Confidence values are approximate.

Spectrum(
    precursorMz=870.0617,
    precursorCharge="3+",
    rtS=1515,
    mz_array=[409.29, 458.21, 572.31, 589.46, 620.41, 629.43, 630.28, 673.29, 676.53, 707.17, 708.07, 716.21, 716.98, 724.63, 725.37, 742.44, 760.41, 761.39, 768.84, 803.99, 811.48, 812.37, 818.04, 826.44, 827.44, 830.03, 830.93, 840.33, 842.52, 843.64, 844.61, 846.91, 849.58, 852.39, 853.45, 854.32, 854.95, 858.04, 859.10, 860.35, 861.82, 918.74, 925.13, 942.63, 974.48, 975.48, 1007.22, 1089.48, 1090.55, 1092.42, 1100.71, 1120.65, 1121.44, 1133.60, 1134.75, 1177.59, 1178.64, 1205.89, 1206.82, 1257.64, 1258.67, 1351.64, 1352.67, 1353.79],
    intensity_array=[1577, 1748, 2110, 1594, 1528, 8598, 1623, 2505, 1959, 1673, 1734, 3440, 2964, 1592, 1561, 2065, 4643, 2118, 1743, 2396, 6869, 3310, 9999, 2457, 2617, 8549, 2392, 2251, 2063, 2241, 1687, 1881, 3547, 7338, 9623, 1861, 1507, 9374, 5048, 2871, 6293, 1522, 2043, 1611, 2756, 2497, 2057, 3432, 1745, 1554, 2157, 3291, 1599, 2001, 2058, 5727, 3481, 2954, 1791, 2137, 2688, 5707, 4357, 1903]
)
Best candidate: VVAVVQEDHAEC[+71.0371]PADVDSTYSM[+15.9949]R
Confidence: highly likely
Could also be: nothing close
PTMs: propionamide on C12 and oxidation on M22
Elemental formula: C108H170N30O41S2
Monoisotopic mass: 2607.1581 Da
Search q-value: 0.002
Protein match: Lipoprotein LppU (lppU, A0A2I7WAM2)
Position in protein: 59-81
Species: Mycobacterium tuberculosis
Precursor neutral mass: 2607.163 Da
Order not fixed by the main ion series: A3-V4, V5-Q6, H9-E11, P13-A14, V16-D17, S21-R23
Annotated peaks: y3 = 409.29 | y4 = 572.31 | y5 = 673.29 | y8 = 974.48 | y9 = 1089.48 | y11 = 1257.64 | y11^2 = 629.43 | y16^2 = 942.63 | y17^2 = 1007.22 | y19^2 = 1120.65 | y21^2 = 1205.89 | b8 = 840.33 | b11 = 1177.59 | b11^2 = 589.46 | b12 = 1351.64 | b12^2 = 676.53 | b15^2 = 818.04 | b17^2 = 925.13 | b20^2 = 1100.71 | y11-H2O^2 = 620.41 | y6 or b14^2 = 760.41 | y9 M+1 = 1090.55 | b11 M+1 = 1178.64 | b12 M+1 = 1352.67

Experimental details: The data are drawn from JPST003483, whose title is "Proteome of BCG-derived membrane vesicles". Source species: Mycobacterium tuberculosis variant bovis BCG. The proteomes of membrane vesicles (extracellular vesicles) from Mycobacterium bovis BCG were compared between two culture conditions: static culture in Sauton's medium, used for vaccine production, and planktonic culture in Mueller-Hinton II broth. Two samples came from each condition. Sample details: strain: BCG; material: membrane vesicles; extract: SDS-PAGE in-gel tryptic digest. For digestion, trypsin was used. Tandem mass spectra were obtained on LTQ Orbitrap Velos Pro. Fragment tolerance: 0.5 m/z.